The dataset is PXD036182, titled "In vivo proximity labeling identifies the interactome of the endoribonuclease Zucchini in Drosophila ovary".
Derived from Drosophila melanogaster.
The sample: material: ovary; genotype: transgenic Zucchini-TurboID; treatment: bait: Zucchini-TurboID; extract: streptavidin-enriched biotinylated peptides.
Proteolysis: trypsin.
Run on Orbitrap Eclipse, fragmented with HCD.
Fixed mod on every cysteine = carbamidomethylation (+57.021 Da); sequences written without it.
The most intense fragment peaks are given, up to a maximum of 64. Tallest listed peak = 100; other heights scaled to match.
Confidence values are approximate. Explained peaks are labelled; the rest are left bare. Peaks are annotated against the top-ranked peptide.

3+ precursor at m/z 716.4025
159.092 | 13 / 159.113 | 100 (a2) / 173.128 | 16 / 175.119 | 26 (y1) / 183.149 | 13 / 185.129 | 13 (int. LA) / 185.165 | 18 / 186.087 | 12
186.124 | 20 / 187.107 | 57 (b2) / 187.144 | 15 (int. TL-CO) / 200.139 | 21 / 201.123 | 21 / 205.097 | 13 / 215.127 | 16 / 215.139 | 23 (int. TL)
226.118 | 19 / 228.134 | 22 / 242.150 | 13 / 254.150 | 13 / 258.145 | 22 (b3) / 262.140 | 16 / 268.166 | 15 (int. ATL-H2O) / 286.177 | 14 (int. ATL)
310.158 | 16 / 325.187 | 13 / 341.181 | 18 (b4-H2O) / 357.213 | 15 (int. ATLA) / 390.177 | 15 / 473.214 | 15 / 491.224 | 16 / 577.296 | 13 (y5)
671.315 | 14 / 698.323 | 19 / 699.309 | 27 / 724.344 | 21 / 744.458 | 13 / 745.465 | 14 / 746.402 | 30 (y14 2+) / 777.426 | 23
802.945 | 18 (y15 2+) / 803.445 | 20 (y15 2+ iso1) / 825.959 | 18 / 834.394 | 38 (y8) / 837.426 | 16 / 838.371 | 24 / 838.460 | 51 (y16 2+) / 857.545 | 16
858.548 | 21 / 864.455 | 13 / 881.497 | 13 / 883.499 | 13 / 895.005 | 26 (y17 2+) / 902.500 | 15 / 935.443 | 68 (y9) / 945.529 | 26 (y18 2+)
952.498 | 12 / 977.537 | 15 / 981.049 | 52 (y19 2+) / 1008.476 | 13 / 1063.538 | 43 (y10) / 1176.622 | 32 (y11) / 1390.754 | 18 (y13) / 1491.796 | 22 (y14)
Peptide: SVATLAITTLLKTGAESSVER (confidence 99%)
Monoisotopic mass: 2146.1845 Da
Matched intensity: 55%
Bond coverage: 13 of 20
Precursor neutral mass: 2146.186 Da
Order not shown by the fragments: S1-V2, T9-L10, G14-E16, S17-E20